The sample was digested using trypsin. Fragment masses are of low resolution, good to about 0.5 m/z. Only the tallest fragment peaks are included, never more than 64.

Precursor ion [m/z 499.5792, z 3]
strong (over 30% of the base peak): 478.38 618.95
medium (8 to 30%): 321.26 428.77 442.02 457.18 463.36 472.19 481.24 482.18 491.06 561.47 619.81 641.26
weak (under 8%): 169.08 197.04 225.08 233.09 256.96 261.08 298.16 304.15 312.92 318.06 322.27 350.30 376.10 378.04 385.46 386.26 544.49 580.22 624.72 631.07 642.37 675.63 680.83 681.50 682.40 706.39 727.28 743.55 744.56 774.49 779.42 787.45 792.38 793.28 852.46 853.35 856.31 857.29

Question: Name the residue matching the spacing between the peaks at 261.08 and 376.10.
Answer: Gap of 115.02 observed, consistent with residue mass 115.03 for aspartate (D).

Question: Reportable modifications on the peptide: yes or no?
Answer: Yes. To be listed: oxidation on M1 and oxidation on M4.

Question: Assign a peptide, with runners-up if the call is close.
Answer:
1) M[Oxidation]LDM[Oxidation]GFEPQIRK, 0.99

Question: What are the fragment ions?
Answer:
233.09	a2
261.08	b2
321.26	y5^2+
376.10	b3
428.77	b7^2+
561.47	y9^2+
580.22	b5
618.95	y10^2+
641.26	y5
642.37	y5 isotope
856.31	b7
857.29	b7 isotope

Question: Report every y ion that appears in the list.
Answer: y5, y9 and y10.

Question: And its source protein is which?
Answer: Probable ATP-dependent RNA helicase DDX5 (DDX5, P17844), residues 253 to 264 (not unique: other genes encoding it, 1).

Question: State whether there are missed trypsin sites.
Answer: 1; cleavage was missed after R11.

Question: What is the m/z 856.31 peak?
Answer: Assignment for m/z 856.31: b7, i.e. the first 7 residues (MLDMGFE), charge 1+.